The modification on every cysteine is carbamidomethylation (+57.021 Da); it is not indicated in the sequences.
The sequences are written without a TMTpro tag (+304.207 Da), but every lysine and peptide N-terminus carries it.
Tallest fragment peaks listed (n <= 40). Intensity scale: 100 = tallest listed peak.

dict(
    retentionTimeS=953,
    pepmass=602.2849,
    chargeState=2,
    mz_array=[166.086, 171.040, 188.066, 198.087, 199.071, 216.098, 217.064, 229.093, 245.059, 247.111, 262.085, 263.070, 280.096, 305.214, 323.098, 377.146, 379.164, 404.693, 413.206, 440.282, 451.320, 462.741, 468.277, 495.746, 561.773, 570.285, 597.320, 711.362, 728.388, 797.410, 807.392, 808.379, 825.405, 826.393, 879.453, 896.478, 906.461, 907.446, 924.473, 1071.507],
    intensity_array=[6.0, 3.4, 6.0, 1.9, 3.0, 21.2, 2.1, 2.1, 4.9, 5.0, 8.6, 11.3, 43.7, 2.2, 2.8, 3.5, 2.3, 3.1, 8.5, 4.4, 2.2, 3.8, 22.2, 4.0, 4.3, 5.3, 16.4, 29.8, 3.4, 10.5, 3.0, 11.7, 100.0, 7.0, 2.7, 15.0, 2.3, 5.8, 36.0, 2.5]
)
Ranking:
* YENNVM[+15.9949]N	99%
Modified residues: oxidation on M6 | Calculated mass: 1202.5562 Da | Precursor mass error: -0.8 ppm | Backbone bonds with an ion: 6 of 6 | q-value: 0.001 | Measured neutral mass: 1202.555 Da | Order taken from the database: none
Ions assigned: 216.098 = y2-CH4SO, 229.093 = int NN, 247.111 = int VM[+15.9949], 262.085 = y2-H2O, 263.070 = y2-NH3, 280.096 = y2, 305.214 = whole tag, 379.164 = y3, 440.282 = a1, 468.277 = b1, 570.285 = precursor-CH4SO(2+), 597.320 = b2, 711.362 = b3, 797.410 = a4, 807.392 = b4-H2O, 808.379 = b4-NH3, 825.405 = b4, 896.478 = a5, 906.461 = b5-H2O, 907.446 = b5-NH3, 924.473 = b5, 1071.507 = b6

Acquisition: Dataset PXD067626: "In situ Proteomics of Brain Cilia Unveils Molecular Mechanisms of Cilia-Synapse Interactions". The sample derives from Mus musculus. Recorded for this sample: extract: streptavidin-enriched biotinylated proteins; fraction: fraction 2. The peptides come from proteins digested with trypsin. Fragmentation technique: HCD.